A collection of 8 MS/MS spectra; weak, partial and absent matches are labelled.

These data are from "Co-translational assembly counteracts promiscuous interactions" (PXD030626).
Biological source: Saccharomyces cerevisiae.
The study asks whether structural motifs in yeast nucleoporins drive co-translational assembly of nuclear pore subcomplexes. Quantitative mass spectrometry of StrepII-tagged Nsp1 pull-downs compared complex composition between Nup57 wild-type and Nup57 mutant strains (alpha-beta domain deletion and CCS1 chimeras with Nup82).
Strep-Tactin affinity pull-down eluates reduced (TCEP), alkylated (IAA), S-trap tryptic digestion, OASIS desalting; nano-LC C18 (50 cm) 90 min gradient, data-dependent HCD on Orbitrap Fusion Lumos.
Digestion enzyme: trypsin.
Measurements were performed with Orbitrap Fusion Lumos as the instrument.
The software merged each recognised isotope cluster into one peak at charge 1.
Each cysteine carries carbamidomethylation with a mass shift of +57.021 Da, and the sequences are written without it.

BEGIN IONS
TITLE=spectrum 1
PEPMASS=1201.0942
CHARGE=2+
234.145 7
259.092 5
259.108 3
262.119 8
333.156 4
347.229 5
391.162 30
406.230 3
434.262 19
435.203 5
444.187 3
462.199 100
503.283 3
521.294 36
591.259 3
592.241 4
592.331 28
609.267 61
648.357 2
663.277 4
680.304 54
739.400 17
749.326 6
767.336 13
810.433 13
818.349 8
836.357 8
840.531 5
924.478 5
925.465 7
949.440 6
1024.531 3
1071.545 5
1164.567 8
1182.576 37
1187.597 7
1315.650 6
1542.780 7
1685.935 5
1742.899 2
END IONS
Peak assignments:
y4 406.230
y6 +EI 648.357
y8 +NY 925.465
y9 +V 1024.531
y10 +Y 1187.597
y11 +Q 1315.650
y13 +NL 1542.780
y15 +SL 1742.899
b2 +EE 259.092
First choice: EEITDASLNLQYVNYEISTAK
P(correct): 90%
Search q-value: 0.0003

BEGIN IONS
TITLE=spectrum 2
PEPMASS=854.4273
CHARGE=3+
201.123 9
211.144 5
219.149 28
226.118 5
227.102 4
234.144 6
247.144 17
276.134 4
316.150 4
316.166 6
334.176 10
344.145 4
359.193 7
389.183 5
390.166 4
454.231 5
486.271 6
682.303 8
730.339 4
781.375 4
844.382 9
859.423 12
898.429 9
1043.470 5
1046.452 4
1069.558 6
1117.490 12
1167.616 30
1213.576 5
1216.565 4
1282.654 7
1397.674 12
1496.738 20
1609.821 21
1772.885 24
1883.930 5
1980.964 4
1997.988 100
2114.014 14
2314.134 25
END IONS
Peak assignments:
y16(2+) 859.423
b2 +SL 201.123
b15 1609.821
b22 2314.134
b17-18(2+) 898.429
b19-18 1980.964
First choice: SLRAVPGYFAAYPSEGFQGLDSTK
P(correct): 45%

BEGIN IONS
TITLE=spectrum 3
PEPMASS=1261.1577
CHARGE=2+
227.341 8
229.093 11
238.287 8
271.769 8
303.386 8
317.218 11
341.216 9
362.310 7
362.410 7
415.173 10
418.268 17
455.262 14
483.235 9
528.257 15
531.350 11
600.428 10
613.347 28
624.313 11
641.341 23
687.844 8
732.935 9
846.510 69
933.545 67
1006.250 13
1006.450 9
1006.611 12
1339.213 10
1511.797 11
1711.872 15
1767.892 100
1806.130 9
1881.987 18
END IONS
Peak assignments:
y3 +GLK 317.218
y4 +T 418.268
y5 +I 531.350
y8 +PFA 846.510
y9 +S 933.545
y18 1767.892
b3 +ILN 341.216
b4 +N 455.262
b5 +W 641.341
b5-17 624.313
a5 613.347
internal-NN 229.093
internal-NNW 415.173
internal-LNNW 528.257
First choice: ILNNWIGGGSADNYISPFAITGLK
P(correct): 90%
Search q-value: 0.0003

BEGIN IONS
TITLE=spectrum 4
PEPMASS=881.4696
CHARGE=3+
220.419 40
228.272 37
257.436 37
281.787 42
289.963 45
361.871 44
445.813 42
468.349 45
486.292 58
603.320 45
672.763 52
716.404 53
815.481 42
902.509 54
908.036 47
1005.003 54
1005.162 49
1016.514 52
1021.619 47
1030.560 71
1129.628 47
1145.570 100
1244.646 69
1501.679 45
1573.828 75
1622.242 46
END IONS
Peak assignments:
y5 603.320
y6 +I 716.404
y7 +V 815.481
y8 +S 902.509
y9 +Q 1030.560
y10 +V 1129.628
y14 1573.828
First choice: EWDLANVLKPFAEVQSVILNNSR
P(correct): 90%
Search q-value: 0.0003

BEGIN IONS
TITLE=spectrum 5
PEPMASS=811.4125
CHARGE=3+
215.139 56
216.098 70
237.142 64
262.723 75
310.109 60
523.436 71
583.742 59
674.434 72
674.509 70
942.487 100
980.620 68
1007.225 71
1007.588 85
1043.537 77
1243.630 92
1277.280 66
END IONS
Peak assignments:
y8 1043.537
y10 +AE 1243.630
y16(2+) 942.487
b2 +TN 216.098
First choice: TNSFVALVDEIAEFKDYEITK
P(correct): 60%

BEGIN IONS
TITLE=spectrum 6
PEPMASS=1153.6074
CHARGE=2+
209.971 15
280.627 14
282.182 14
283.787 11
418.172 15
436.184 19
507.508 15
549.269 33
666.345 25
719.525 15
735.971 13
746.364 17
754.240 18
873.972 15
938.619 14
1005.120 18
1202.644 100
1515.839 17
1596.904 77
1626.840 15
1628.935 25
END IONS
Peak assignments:
y6 746.364
y10 1202.644
y14 1596.904
internal-LPA 282.182
First choice: YFNDGLPALIPFLVEQLNDK
P(correct): 60%

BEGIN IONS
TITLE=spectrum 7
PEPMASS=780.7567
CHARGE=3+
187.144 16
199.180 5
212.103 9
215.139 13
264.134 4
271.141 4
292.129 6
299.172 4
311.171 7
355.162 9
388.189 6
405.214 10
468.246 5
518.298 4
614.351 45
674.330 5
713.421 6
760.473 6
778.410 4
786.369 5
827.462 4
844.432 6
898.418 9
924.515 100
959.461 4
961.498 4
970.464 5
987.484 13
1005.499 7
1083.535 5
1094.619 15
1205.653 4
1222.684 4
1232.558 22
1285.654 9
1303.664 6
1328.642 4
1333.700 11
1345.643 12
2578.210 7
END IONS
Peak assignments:
y5 614.351
y6 +V 713.421
y7 +N 827.462
y8 +P 924.515
y10 +GL 1094.619
y11 +Q 1222.684
b2 +QY 292.129
b3 +L 405.214
b4 +I 518.298
b9 1005.499
b12 +IQG 1303.664
y11-17 1205.653
b3-17 388.189
b9-18 987.484
b12-18 1285.654
a2 264.134
internal-IT-28 187.144
internal-PN 212.103
internal-IT 215.139
internal-IQG 299.172
internal-PNV 311.171
internal-PQE 355.162
internal-PQEL 468.246
First choice: QYLITQNGSIQGLPNVPQELK
P(correct): 99%
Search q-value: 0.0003

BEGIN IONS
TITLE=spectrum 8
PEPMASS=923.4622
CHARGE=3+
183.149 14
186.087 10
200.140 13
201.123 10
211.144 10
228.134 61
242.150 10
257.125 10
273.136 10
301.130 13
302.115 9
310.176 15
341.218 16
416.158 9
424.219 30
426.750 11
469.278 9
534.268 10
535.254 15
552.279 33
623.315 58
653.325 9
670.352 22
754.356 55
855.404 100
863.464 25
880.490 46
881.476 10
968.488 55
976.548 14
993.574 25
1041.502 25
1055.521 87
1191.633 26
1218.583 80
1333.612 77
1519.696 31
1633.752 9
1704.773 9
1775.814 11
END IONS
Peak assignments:
y2 +YK 310.176
y3 +N 424.219
y4 +Q 552.279
y5 +A 623.315
y6 +M 754.356
y7 +T 855.404
y8 +L 968.488
y9 +S 1055.521
y10 +Y 1218.583
y11 +D 1333.612
y12 +W 1519.696
y14 +AN 1704.773
y15 +A 1775.814
b2 +IN 228.134
b3 +I 341.218
b4 +Q 469.278
b6 +SN 670.352
b8 +PI 880.490
b9 +I 993.574
y4-18 534.268
y4-17 535.254
y18-17(2+) 1041.502
b6-17 653.325
b8-17 863.464
b9-17 976.548
a2 200.140
internal-PI-28 183.149
internal-AN 186.087
internal-SL 201.123
internal-PI 211.144
internal-IQ 242.150
internal-AAN 257.125
internal-NW-28 273.136
internal-NW 301.130
internal-WD 302.115
internal-NWD 416.158
First choice: INIQSNPIIAANWDYSLTMAQNYK
P(correct): 99%
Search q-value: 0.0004